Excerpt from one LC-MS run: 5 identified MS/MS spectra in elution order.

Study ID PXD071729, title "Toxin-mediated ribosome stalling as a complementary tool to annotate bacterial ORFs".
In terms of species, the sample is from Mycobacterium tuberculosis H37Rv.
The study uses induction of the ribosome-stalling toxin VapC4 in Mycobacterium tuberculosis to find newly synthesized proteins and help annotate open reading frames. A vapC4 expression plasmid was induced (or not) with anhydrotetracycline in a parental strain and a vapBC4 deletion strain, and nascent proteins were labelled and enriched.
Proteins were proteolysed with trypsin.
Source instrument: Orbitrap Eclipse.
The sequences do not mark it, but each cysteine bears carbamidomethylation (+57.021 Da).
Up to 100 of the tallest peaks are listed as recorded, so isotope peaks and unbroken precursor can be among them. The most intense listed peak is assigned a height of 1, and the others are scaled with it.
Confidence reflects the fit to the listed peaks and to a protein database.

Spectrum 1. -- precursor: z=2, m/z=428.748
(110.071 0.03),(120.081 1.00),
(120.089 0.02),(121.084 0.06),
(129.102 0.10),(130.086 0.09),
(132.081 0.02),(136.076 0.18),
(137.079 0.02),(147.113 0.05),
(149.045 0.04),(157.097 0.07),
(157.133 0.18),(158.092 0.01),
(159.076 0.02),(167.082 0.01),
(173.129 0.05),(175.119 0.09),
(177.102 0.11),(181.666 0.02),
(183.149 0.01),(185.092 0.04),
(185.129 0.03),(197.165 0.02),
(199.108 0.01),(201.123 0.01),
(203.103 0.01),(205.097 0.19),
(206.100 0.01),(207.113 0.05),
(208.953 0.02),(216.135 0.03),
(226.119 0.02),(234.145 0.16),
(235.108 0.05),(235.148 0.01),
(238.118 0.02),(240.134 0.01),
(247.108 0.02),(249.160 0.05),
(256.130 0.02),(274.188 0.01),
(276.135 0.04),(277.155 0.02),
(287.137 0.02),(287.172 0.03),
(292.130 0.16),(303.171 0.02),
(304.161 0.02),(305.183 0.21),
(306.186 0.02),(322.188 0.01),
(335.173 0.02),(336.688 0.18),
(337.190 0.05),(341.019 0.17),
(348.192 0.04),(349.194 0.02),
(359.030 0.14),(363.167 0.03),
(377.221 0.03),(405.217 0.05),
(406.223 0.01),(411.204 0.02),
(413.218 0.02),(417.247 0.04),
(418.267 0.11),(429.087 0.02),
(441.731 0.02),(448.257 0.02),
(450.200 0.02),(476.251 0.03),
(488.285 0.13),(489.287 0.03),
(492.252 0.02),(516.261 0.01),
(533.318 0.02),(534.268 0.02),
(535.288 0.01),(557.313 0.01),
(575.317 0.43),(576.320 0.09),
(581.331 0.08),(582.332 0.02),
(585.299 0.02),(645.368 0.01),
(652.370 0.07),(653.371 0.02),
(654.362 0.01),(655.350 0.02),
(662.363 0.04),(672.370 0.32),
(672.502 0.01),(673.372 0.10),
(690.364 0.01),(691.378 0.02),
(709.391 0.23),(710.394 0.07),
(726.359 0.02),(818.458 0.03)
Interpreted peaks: 175.119 is y1, 304.161 is y2, 417.247 is y3, 488.285 is y4, 575.317 is y5, 672.370 is y6, 336.688 is y6^2, 185.129 is b2, 158.092 is y1-NH3, 287.137 is y2-NH3, 654.362 is y6-H2O, 157.133 is a2, 238.118 is internal PSA-H2O, 256.130 is internal PSA, 337.190 is y6^2+i, 489.287 is y4+i, 576.320 is y5+i, 673.372 is y6+i
Hits:
1. AIPSALER	confident
Modified residues: none | Intensity explained: 27% | Organism: Mycobacterium tuberculosis | Order not fixed by the main ion series: A1-I2
Probably mixed in: FGAYIASK (2+, m/z 428.73): 147.113 is y1, 205.097 is b2, 234.145 is y2, 276.135 is b3, 305.183 is y3, 418.267 is y4, 581.331 is y5, 652.370 is y6, 709.391 is y7

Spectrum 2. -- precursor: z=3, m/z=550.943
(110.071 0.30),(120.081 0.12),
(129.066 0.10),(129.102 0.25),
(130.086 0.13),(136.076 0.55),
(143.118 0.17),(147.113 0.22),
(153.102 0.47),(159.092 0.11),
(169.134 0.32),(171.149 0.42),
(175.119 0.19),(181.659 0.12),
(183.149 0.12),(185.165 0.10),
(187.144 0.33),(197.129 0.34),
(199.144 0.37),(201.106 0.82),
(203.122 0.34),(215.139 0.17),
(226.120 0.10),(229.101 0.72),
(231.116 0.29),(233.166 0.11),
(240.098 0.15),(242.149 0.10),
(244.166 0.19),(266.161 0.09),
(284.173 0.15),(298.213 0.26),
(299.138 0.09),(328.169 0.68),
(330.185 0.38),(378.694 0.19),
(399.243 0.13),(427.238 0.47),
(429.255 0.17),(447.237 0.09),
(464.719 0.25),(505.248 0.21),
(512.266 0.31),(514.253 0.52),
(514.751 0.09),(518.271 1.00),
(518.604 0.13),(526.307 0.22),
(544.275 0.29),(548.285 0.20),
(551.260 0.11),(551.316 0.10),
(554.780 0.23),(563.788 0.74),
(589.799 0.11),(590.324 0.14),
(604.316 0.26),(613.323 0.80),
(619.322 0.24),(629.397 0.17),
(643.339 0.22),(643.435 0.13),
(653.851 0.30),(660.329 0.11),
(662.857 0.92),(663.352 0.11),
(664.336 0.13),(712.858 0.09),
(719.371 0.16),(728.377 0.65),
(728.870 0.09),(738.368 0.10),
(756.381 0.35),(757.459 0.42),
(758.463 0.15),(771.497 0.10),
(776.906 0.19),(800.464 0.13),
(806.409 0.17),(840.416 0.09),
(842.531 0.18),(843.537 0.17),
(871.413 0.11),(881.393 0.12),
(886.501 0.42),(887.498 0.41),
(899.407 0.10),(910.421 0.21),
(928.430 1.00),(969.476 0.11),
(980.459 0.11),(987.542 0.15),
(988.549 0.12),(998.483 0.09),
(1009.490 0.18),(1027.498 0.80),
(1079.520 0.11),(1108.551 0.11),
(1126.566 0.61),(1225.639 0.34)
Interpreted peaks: 147.113 is y1, 244.166 is y2, 544.275 is y5, 643.339 is y6, 806.409 is y7, 969.476 is y8, 129.102 is y1-H2O, 130.086 is y1-NH3, 1079.520 is y9-H2O, 153.102 is b2-H2O, 664.336 is b7-H2O, 143.118 is a2, 136.076 is Y immonium
Hits:
1. GLTNAPQYYVGDQPK	fairly confident
Modified residues: none | Intensity explained: 11% | Organism: Mycobacterium tuberculosis | Order not fixed by the main ion series: G1-Q7, G11-Q13

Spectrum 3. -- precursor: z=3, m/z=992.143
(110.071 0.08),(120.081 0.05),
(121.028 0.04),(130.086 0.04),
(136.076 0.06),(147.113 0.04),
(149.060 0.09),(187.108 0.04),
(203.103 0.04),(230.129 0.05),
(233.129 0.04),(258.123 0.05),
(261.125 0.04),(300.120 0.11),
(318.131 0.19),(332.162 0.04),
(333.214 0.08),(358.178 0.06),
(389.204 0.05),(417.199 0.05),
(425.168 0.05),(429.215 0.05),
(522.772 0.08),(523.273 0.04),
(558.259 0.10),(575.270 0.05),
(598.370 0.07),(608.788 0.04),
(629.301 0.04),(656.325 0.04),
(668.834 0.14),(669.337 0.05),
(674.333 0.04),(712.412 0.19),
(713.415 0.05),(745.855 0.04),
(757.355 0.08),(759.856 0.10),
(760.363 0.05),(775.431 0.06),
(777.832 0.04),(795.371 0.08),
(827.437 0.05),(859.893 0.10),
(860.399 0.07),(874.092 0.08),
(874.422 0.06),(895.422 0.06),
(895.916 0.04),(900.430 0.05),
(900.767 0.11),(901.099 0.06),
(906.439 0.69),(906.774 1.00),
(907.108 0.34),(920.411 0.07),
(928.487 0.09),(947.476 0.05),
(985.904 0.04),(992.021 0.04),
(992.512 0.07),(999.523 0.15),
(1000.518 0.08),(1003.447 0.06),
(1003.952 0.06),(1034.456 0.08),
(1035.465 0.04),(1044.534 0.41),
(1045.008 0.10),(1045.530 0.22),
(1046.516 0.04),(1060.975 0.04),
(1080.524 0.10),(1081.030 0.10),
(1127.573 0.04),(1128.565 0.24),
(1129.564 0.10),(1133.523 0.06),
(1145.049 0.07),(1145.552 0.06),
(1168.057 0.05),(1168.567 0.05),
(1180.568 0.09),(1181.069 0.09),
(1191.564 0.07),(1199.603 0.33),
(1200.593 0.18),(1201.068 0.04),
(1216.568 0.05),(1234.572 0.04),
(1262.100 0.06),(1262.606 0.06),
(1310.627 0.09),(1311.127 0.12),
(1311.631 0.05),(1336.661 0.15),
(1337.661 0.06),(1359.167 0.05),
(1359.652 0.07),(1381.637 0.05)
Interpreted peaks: 598.370 is y6, 712.412 is y7, 827.437 is y8, 928.487 is y9, 999.523 is y10, 1128.565 is y11, 1199.603 is y12, 1336.661 is y13, 668.834 is y13^2, 1045.008 is y20^2, 1080.524 is y21^2, 1145.049 is y22^2, 1180.568 is y23^2, 1262.100 is y24^2, 1310.627 is y25^2, 874.092 is y25^3, 906.439 is y26^3, 258.123 is b2, 230.129 is a2, 332.162 is internal PYA, 358.178 is internal PPY, 429.215 is internal APPY, 558.259 is internal PPYAE, 110.071 is H immonium, 120.081 is F immonium, 136.076 is Y immonium, 669.337 is y13^2+i, 713.415 is y7+i, 874.422 is y25^3+i, 906.774 is y26^3+i, 907.108 is y26^3+2i, 1000.518 is y10+i, 1081.030 is y21^2+i, 1129.564 is y11+i, 1145.552 is y22^2+i, 1181.069 is y23^2+i, 1262.606 is y24^2+i, 1311.127 is y25^2+i, 1311.631 is y25^2+2i, 1337.661 is y13+i
Hits:
1. WAPPYAEAGAYNVTFHAEATDNPVGVAR	confident
Modified residues: none | Intensity explained: 57% | Organism: Mycobacterium tuberculosis | Order not fixed by the main ion series: W1-A2, G9-F15, P23-R28

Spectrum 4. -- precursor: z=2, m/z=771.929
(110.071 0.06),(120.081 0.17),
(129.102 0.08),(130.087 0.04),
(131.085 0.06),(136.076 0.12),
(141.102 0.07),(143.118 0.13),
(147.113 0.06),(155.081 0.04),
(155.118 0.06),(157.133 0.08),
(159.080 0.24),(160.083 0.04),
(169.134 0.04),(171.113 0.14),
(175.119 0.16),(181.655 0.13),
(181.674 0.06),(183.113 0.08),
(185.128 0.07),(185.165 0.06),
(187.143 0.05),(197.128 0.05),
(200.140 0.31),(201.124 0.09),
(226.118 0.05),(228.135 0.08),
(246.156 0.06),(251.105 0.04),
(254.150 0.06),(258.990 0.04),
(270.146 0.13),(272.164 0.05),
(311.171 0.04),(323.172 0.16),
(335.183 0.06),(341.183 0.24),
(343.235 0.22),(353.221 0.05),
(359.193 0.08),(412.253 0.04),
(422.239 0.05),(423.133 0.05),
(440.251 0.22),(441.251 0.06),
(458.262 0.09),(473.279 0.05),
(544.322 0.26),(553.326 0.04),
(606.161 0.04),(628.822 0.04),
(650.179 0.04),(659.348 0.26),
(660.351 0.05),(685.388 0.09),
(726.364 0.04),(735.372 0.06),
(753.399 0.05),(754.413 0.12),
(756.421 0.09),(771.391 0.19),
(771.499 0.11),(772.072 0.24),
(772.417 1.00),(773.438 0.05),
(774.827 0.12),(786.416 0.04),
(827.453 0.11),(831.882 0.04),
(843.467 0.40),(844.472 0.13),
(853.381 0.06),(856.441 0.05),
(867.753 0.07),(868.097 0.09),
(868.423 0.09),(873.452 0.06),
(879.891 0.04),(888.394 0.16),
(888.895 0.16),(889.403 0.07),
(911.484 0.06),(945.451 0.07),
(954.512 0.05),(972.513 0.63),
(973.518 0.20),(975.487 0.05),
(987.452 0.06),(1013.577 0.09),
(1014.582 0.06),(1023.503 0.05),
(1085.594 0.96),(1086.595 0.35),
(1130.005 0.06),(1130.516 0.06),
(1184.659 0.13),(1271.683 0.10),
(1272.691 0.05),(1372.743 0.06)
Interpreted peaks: 175.119 is y1, 246.156 is y2, 473.279 is y4, 544.322 is y5, 659.348 is y6, 843.467 is y8, 422.239 is y8^2, 972.513 is y9, 1085.594 is y10, 1184.659 is y11, 1271.683 is y12, 1372.743 is y13, 171.113 is b2, 272.164 is b3, 359.193 is b4, 458.262 is b5, 754.413 is y7-H2O, 954.512 is y9-H2O, 254.150 is b3-H2O, 341.183 is b4-H2O, 440.251 is b5-H2O, 553.326 is b6-H2O, 143.118 is a2, 157.133 is internal AL-CO, 183.113 is internal VT-H2O, 185.128 is internal AL, 200.140 is internal QV-CO, 201.124 is internal VT, 228.135 is internal QV, 441.251 is b5-H2O+i, 660.351 is y6+i, 844.472 is y8+i, 973.518 is y9+i, 1086.595 is y10+i, 1272.691 is y12+i
Hits:
1. AVTSVIEALDAQVAR	confident
Modified residues: none | Intensity explained: 49% | Organism: Mycobacterium tuberculosis | Order not fixed by the main ion series: A1-V2, A8-L9, Q12-V13

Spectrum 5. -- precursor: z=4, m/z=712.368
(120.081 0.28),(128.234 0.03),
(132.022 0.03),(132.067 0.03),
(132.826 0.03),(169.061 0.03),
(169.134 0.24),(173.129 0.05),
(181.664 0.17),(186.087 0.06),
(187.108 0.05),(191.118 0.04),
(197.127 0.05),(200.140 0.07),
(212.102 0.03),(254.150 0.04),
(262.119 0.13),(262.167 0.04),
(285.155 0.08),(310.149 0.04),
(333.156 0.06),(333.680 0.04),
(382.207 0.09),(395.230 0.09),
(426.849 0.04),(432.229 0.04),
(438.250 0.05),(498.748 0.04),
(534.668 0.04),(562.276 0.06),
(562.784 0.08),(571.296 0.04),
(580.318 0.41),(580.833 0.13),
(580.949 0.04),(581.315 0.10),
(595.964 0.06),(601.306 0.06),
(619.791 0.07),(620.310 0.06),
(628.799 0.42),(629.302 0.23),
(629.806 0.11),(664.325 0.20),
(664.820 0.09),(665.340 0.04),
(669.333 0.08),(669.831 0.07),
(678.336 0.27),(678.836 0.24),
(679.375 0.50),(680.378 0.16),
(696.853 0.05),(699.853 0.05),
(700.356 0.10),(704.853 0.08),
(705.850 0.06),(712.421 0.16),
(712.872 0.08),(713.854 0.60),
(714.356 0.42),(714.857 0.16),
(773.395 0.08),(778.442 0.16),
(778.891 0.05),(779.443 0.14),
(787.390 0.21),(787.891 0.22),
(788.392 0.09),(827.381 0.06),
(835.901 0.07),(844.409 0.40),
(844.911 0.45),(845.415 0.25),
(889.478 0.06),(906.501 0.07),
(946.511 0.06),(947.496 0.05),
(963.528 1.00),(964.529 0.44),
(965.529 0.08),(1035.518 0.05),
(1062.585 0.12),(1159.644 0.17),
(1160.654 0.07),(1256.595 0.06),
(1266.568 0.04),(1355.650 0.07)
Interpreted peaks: 395.230 is y3, 580.318 is y5, 679.375 is y6, 778.442 is y7, 906.501 is y8, 963.528 is y9, 1062.585 is y10, 1159.644 is y11, 310.149 is b3, 438.250 is b4, 601.306 is b5, 571.296 is b10^2, 1256.595 is b11, 628.799 is b11^2, 1355.650 is b12, 678.336 is b12^2, 787.390 is b14^2, 844.409 is b15^2, 889.478 is y8-NH3, 946.511 is y9-NH3, 562.276 is b10-H2O^2, 619.791 is b11-H2O^2, 669.333 is b12-H2O^2, 704.853 is b13-H2O^2, 835.901 is b15-NH3^2, 169.134 is internal PV-CO, 186.087 is internal GQ, 197.127 is internal PV, 212.102 is internal PN, 254.150 is internal PVG, 262.119 is internal FN, 285.155 is internal VGQ, 333.156 is internal AFN, 382.207 is internal PVGQ, 120.081 is F immonium, 629.302 is b11^2+i, 629.806 is b11^2+2i, 669.831 is b12-H2O^2+i, 678.836 is b12^2+i, 680.378 is y6+i, 779.443 is y7+i, 787.891 is b14^2+i, 788.392 is b14^2+2i, 844.911 is b15^2+i, 845.415 is b15^2+2i, 964.529 is y9+i, 965.529 is y9+2i, 1160.654 is y11+i
Hits:
1. ATHKYPNETVDVAFNPVGQVVGQFTK	confident
Modified residues: none | Intensity explained: 70% | Organism: Mycobacterium tuberculosis | Order not fixed by the main ion series: A1-H3, P6-V10, A13-F14, G22-Q23, F24-K26